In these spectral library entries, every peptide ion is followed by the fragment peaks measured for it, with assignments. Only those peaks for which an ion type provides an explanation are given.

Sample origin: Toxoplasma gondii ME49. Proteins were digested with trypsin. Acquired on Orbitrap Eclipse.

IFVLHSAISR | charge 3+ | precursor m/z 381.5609
86.096, 83 imm L/I; 110.071, 56 imm H; 120.081, 71 imm F
158.092, 6 y1-17; 175.119, 20 y1; 219.149, 46 internal FV-28
223.156, 13 internal LH-28; 225.099, 11 internal HS; 233.165, 16 a2
245.125, 9 y2-17; 247.144, 20 internal FV; 251.151, 13 internal LH
261.159, 6 b2; 262.151, 7 y2; 296.135, 6 internal HSA
326.681, 33 y6-18^2; 335.686, 67 y6^2; 350.218, 6 internal VLH
375.236, 8 y3; 383.224, 6 y7-18^2; 392.226, 15 y7^2
441.765, 7 y8^2; 446.274, 25 y4; 515.294, 11 y9^2
533.306, 100 y5; 652.359, 12 y6-18; 670.365, 64 y6
783.450, 38 y7
Reliability: near certain, 99%

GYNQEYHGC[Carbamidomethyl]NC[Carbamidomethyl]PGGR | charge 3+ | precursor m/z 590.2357
102.055, 10 imm E; 110.071, 22 imm H; 136.075, 66 imm Y
175.119, 24 y1; 193.097, 100 a2; 221.093, 15 b2
243.109, 19 internal NQ; 369.190, 14 y4-17; 372.151, 12 internal NQE
386.216, 56 y4; 430.177, 10 internal EYH; 507.705, 36 y9^2
546.243, 12 y5; 644.750, 13 y11-18^2; 653.758, 24 y11^2
708.779, 23 y12-18^2; 709.276, 25 y12-17^2; 766.297, 32 y13-17^2
774.811, 59 y13^2; 877.347, 75 y8; 1014.401, 38 y9
Reliability: near certain, 99%

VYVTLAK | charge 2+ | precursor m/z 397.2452
72.080, 89 imm V; 74.060, 6 imm T; 84.080, 16 imm K-17
86.096, 83 imm L/I; 129.102, 26 y1-18; 130.086, 10 y1-17
136.075, 100 imm Y; 147.113, 26 y1; 187.144, 8 internal TL-28
200.139, 8 y2-18; 201.123, 13 y2-17; 215.139, 11 internal TL
218.150, 38 y2; 235.144, 60 a2; 263.139, 19 b2
286.176, 7 internal TLA; 314.208, 5 y3-17; 331.235, 18 y3
346.177, 9 internal YVT-18; 364.187, 13 internal YVT; 385.245, 4 internal VTLA
432.282, 28 y4; 513.340, 3 y5-18; 531.351, 39 y5
694.407, 38 y6
Reliability: near certain, 99%

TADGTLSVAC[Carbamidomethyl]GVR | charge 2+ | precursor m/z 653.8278
145.097, 38 a2; 173.091, 21 b2; 175.118, 21 y1
258.144, 20 internal SVA; 288.119, 11 b3; 428.178, 11 b5-18
491.238, 13 y4; 562.278, 33 y5; 748.377, 100 y7
861.460, 59 y8; 962.509, 21 y9; 1019.529, 35 y10
1116.546, 10 y11-18; 1134.557, 59 y11
Reliability: near certain, 99%

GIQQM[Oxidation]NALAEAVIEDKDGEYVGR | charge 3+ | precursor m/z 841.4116
136.076, 16 imm Y; 143.118, 63 a2; 171.113, 21 b2
175.119, 30 y1; 232.139, 15 y2; 299.172, 24 b3
494.273, 17 y4; 584.264, 18 y10^2; 640.812, 24 y11^2
680.339, 55 y6; 690.345, 24 y12^2; 725.867, 27 y13^2
790.390, 37 y14^2; 795.363, 47 y7; 825.906, 100 y15^2
882.447, 94 y16^2; 917.961, 33 y17^2; 923.462, 52 y8
974.989, 65 y18^2; 1038.484, 58 y9; 1048.503, 67 y19^2
1103.536, 16 y20-18^2; 1104.017, 34 y20-17^2; 1112.528, 33 y20^2
1167.529, 86 y10; 1168.063, 22 y21-17^2; 1280.610, 75 y11
1379.677, 42 y12; 1450.724, 43 y13; 1579.752, 21 y14
1650.798, 42 y15
Reliability: near certain, 99%

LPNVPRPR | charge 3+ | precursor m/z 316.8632
86.096, 100 imm L/I; 87.055, 6 imm N; 112.087, 9 imm R-17
158.092, 7 y1-17; 175.119, 46 y1; 184.108, 10 internal PN-28
197.128, 4 internal VP; 212.103, 60 internal PN; 254.161, 13 y2-18
254.653, 6 y4-17^2; 255.147, 10 y2-17; 263.167, 19 y4^2
272.173, 23 y2; 311.172, 5 internal PNV; 312.701, 10 y5^2
369.722, 23 y6^2; 418.249, 39 y7^2; 508.299, 43 y4-17
525.326, 29 y4; 607.367, 9 y5-17; 624.395, 4 y5
721.409, 17 y6-17; 738.435, 12 y6
Reliability: near certain, 99%